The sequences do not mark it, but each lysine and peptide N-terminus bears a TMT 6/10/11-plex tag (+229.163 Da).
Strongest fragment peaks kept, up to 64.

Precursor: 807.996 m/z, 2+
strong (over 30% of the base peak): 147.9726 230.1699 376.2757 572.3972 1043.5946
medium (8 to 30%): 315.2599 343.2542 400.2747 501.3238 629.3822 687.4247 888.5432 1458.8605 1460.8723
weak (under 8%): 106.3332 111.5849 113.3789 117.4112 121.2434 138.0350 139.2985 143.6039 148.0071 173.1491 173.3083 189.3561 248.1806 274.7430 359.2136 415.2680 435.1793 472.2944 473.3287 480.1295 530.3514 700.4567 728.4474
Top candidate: LGTQVSLDPVK
How sure: 99%
Molecular formula: C67[13C]8H129N15[15N]2O21; Calculated monoisotopic mass: 1613.9758 Da; Share of listed intensity explained: 61%; Backbone bonds with an ion: 8 of 10; Observed mass: 1613.977 Da; Order not fixed by the main ion series: S6-L7, P9-V10
Fragment annotation:
m/z 376.28: y1
m/z 572.40: y3
m/z 687.42: y4
m/z 343.25: b1
m/z 400.27: b2
m/z 501.32: b3
m/z 629.38: b4
m/z 728.45: b5
m/z 1043.59: b8
m/z 315.26: a1
m/z 473.33: a3
m/z 700.46: a5
m/z 230.17: whole tag

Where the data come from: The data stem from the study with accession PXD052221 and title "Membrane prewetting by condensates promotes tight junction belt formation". The sample was obtained from Canis lupus familiaris. Experimental condition: strain: MDCK-II. Digestion: trypsin. Mass spectrometer: Orbitrap Fusion Lumos.